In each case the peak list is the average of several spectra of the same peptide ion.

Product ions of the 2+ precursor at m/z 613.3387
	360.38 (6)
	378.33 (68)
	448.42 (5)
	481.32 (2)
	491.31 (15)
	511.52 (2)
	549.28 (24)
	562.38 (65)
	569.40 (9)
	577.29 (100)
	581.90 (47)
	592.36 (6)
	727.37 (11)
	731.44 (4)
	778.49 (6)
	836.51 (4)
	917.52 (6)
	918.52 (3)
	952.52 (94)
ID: [+144.1021]-ETAMSIASK[+144.1021]
Confidence: 0.95
Chemical formula: C46[13C]6H92N12[15N]2O17S | Share of listed intensity explained: 77% | Protein's organism: Arabidopsis thaliana | Residues the ladder does not order: T2-M4, I6-A7, S8-K9
Identified fragments: y2 at 378.33, y4 at 562.38, y8 at 952.52, b4 at 577.29, y2-H2O at 360.38, b8-H2O at 917.52, a4 at 549.28, b8-H2O isotope at 918.52

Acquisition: Species of origin: Arabidopsis thaliana. The fragmentation method was CID. Fragment masses are of low resolution, good to about 0.5 m/z.